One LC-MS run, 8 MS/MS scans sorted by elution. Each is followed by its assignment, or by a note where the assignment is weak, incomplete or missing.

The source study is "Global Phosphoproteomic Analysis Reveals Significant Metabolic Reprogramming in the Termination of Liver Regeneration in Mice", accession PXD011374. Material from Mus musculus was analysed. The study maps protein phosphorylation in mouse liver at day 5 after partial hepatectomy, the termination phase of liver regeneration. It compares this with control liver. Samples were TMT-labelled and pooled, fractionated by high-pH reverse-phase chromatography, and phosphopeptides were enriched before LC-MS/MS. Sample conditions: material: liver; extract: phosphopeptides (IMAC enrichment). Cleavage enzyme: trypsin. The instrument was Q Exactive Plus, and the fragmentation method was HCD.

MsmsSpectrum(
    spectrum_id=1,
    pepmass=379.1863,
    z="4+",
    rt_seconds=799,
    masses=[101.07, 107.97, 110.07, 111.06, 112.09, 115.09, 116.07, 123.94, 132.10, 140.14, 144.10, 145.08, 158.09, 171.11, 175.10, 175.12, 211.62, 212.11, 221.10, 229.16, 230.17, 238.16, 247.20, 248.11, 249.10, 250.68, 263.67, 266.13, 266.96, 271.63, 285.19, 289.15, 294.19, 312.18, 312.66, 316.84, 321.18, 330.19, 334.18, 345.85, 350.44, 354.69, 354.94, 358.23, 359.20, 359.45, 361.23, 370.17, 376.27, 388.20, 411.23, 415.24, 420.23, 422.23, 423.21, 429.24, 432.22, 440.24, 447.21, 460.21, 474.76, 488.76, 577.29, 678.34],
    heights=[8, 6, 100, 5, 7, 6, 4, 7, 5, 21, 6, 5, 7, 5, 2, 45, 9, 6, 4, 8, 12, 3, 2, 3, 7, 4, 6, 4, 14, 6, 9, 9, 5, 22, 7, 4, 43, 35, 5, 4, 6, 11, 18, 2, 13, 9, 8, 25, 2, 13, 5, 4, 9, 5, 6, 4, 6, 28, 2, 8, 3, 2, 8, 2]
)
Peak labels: 175.12 [y1 +R]; 312.18 [y2 +H]; 440.24 [y3 +Q]; 577.29 [y4 +H]; 289.15 [y4++]; 388.20 [y6++ +PT]; 229.16 [b2++ +(tmt)-AR]; 312.66 [b3++ +S(ph)]; 370.17 [b4++ +D]; 447.21 [b9+++]; 158.09 [y1-NH3]; 422.23 [y3-H2O]; 423.21 [y3-NH3]; 212.11 [y3-NH3++]; 263.67 [b3-H3PO4++]; 321.18 [b4-H3PO4++]; 420.23 [b6-H3PO4++]; 460.21 [b6-H2O++]; 488.76 [b7-H3PO4++]; 354.69 [precursor-H3PO4++++]; 266.13 [int. HQ]; 101.07 [Q immonium]; 110.07 [H immonium]; 112.09 [R-NH3 immonium]; 230.17 [tag ion]; 354.94 [precursor-H3PO4++++ isotope]
Plausible peptides:
  (tmt)-ARS(ph)DPTHQHR (prob. 99%)

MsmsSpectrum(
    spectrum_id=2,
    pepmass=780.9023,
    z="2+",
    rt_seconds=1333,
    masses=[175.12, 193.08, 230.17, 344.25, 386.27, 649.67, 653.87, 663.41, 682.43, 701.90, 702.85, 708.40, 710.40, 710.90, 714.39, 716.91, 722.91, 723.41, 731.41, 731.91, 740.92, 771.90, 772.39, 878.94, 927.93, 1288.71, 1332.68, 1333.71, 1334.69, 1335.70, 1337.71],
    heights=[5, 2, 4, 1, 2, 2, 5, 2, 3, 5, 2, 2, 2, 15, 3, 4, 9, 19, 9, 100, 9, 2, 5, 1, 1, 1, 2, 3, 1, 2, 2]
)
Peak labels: 175.12 [y1 +R]; 663.41 [y3 +MK(tmt)]; 386.27 [b1 +(tmt)-R]; 1288.71 [b7-H3PO4]; 731.91 [precursor-H3PO4++]; 771.90 [precursor-H2O++]; 772.39 [precursor-NH3++]; 230.17 [tag ion]
Plausible peptides:
  (tmt)-RS(ph)SEEMK(tmt)R (prob. 50%)
  (tmt)-RSS(ph)EEMK(tmt)R (prob. 40%)
Localization is not certain.

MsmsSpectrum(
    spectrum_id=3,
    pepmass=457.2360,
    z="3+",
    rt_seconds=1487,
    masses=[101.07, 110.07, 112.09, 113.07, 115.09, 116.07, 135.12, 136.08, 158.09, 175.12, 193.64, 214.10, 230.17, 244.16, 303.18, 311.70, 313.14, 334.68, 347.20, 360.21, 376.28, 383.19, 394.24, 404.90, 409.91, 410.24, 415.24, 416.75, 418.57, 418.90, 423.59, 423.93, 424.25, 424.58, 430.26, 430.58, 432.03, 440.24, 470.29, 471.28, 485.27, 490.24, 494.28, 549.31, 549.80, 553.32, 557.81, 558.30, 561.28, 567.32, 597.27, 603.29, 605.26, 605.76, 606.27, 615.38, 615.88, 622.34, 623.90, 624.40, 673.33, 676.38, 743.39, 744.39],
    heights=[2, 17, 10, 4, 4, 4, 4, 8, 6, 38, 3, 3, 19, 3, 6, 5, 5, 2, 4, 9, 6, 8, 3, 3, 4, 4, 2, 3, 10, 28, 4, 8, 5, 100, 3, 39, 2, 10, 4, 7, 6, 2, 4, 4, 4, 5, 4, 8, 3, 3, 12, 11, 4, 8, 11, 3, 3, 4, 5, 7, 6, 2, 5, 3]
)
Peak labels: 175.12 [y1 +R]; 303.18 [y2 +Q]; 440.24 [y3 +H]; 553.32 [y4 +L]; 193.64 [b1++ +(tmt)-R]; 244.16 [b2++ +T]; 158.09 [y1-NH3]; 622.34 [y5-H3PO4]; 470.29 [b2-NH3]; 360.21 [b4-H3PO4++]; 416.75 [b5-H3PO4++]; 485.27 [b6-H3PO4++]; 549.31 [b7-H3PO4++]; 424.58 [precursor-H3PO4+++]; 101.07 [Q immonium]; 110.07 [H immonium]; 112.09 [R-NH3 immonium]; 136.08 [Y immonium]; 230.17 [tag ion]
Plausible peptides:
  (tmt)-RTYS(ph)LHQR (prob. 99%)

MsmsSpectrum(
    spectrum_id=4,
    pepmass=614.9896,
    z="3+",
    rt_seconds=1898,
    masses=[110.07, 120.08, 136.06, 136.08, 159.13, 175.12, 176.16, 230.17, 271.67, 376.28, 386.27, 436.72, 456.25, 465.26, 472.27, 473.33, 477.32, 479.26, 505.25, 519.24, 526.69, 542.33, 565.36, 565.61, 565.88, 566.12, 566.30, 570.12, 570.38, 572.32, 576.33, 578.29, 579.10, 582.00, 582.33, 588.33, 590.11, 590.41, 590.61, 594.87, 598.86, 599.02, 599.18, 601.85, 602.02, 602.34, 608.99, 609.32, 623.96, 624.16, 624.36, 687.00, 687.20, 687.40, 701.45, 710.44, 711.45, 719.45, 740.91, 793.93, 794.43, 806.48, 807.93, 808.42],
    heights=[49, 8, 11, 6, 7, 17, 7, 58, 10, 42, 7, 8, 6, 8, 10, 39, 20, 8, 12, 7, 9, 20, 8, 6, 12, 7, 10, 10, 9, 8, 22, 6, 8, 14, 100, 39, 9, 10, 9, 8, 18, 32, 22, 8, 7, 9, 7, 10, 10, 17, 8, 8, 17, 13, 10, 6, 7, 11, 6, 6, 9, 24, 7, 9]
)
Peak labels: 376.28 [y1 +K(tmt)]; 477.32 [y2 +T]; 590.41 [y3 +L]; 719.45 [y4 +E]; 806.48 [y5 +S]; 472.27 [y6++ +H]; 602.34 [y8++ +PY]; 386.27 [b1 +(tmt)-R]; 519.24 [b6++]; 701.45 [y4-H2O]; 542.33 [b3-H3PO4]; 271.67 [b3-H3PO4++]; 578.29 [b8-H3PO4++]; 582.33 [precursor-H3PO4+++]; 608.99 [precursor-H2O+++]; 609.32 [precursor-NH3+++]; 110.07 [H immonium]; 136.08 [Y immonium]; 230.17 [tag ion]
Plausible peptides:
  (tmt)-RSS(ph)PYHSELTK(tmt) (prob. 70%)
  (tmt)-RS(ph)SPYHSELTK(tmt) (prob. 25%)
Localization is not certain.

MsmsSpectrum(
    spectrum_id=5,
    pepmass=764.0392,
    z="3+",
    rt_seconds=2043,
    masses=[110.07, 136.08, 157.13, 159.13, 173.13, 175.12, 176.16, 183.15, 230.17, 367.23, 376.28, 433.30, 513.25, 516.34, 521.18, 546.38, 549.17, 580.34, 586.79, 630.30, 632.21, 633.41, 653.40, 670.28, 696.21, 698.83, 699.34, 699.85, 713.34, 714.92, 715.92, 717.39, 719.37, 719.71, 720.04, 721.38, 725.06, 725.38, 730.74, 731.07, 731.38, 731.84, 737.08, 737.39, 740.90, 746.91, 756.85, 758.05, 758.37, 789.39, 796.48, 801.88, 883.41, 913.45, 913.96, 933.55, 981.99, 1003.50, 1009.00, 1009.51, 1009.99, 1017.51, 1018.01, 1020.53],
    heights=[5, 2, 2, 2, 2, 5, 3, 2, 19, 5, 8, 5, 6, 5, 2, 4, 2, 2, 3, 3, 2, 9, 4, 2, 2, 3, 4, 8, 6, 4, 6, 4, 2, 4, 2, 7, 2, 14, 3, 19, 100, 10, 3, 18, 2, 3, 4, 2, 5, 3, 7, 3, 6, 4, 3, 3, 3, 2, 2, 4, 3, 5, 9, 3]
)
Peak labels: 376.28 [y1 +K(tmt)]; 546.38 [y3 +GL]; 633.41 [y4 +S]; 796.48 [y5 +Y]; 789.39 [y11++]; 367.23 [b1 +(tmt)-H]; 713.34 [b5]; 913.45 [y15-H3PO4++]; 513.25 [b8-H3PO4++]; 586.79 [b9-H3PO4++]; 630.30 [b10-H3PO4++]; 698.83 [b11-H3PO4++]; 731.38 [precursor-H3PO4+++]; 110.07 [H immonium]; 136.08 [Y immonium]; 230.17 [tag ion]; 699.34 [b11-H3PO4++ isotope]
Plausible peptides:
  (tmt)-HSGSDRSS(ph)FSHYSGLK(tmt) (prob. 50%)
  (tmt)-HSGSDRS(ph)SFSHYSGLK(tmt) (prob. 45%)
Localization is not certain.

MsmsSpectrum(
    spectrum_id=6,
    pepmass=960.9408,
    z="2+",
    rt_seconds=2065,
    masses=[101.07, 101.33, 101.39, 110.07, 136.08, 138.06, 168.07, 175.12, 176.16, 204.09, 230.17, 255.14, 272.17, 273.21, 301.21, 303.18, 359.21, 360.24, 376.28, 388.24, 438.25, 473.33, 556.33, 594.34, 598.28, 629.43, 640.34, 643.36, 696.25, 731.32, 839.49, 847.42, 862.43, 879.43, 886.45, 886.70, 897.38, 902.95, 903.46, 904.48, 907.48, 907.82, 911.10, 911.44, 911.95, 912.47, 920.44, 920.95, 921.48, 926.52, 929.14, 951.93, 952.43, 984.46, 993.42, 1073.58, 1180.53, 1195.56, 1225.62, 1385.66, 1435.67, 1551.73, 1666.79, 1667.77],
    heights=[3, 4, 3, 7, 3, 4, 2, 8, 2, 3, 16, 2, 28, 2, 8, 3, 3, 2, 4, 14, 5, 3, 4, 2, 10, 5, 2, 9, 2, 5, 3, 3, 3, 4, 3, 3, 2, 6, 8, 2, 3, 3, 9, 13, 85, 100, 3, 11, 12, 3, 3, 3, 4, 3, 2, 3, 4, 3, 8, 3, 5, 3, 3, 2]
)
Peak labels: 175.12 [y1 +R]; 272.17 [y2 +P]; 696.25 [y5 +C(cam)PS(ph)]; 301.21 [b1 +(tmt)-A]; 388.24 [b2 +S]; 556.33 [b4 +PA]; 643.36 [b5 +S]; 926.52 [b8 +PVS]; 1225.62 [b11 +PSD]; 1385.66 [b12 +C(cam)]; 255.14 [y2-NH3]; 438.25 [y4-H3PO4]; 598.28 [y5-H3PO4]; 1435.67 [y14-H3PO4]; 1551.73 [b14-H3PO4]; 273.21 [a1]; 360.24 [a2]; 911.95 [precursor-H3PO4++]; 951.93 [precursor-H2O++]; 952.43 [precursor-NH3++]; 230.17 [tag ion]
Plausible peptides:
  (tmt)-ASPASPVSPSDC(cam)PS(ph)PR (prob. 99%)

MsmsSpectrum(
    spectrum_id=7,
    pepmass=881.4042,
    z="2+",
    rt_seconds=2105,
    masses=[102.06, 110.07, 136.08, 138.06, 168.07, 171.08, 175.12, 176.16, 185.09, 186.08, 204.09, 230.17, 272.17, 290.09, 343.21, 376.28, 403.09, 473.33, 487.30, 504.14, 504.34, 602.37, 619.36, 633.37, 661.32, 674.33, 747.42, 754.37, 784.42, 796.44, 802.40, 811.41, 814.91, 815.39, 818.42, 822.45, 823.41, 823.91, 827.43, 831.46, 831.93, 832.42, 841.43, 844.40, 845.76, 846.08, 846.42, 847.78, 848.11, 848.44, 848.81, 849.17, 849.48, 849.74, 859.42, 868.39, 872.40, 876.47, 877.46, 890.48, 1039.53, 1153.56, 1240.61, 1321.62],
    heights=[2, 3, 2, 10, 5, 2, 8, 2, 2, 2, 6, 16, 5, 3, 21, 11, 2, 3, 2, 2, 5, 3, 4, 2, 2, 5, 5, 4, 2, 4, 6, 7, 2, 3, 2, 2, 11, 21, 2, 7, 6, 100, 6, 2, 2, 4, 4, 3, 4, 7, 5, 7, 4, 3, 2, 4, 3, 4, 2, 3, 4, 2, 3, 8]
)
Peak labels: 175.12 [y1 +R]; 272.17 [y2 +P]; 343.21 [y3 +A]; 868.39 [b6]; 796.44 [y7-H3PO4]; 1321.62 [b10-H3PO4]; 661.32 [b10-H3PO4++]; 832.42 [precursor-H3PO4++]; 872.40 [precursor-H2O++]; 102.06 [E immonium]; 136.08 [Y immonium]; 230.17 [tag ion]
Plausible peptides:
  (tmt)-GESSYDRLS(ph)DAPR (prob. 90%)

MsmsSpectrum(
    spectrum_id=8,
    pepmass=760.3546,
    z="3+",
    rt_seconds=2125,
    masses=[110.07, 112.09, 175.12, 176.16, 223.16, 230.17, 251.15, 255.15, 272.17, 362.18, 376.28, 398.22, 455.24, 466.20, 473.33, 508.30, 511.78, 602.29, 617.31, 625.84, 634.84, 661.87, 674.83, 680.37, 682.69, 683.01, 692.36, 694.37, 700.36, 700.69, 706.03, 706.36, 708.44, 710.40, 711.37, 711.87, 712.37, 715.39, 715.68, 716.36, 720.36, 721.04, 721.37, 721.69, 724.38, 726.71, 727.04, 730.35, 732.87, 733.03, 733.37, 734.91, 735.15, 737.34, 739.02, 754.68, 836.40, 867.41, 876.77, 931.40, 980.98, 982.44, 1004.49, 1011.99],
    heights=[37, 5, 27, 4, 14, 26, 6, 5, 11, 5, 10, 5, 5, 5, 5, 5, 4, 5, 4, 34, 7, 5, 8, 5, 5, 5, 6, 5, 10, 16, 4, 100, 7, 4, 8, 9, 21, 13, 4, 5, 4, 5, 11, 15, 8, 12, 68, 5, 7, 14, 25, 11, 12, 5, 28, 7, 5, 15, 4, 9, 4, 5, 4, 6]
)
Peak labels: 175.12 [y1 +R]; 931.40 [y7]; 466.20 [y7++]; 617.31 [b9++]; 674.83 [b10++ +D]; 602.29 [y5-CH4SO]; 730.35 [y6-CH4SO]; 867.41 [y7-CH4SO]; 982.44 [y8-CH4SO]; 398.22 [b6-H3PO4++]; 455.24 [b7-H3PO4++]; 511.78 [b8-H3PO4++]; 625.84 [b10-H3PO4++]; 694.37 [b11-H3PO4++]; 739.02 [precursor-CH4SO+++]; 754.68 [precursor-NH3+++]; 110.07 [H immonium]; 112.09 [R-NH3 immonium]; 230.17 [tag ion]
Plausible peptides:
  (tmt)-GS(ph)RGPENLLDHQM(ox)NTER (prob. 90%)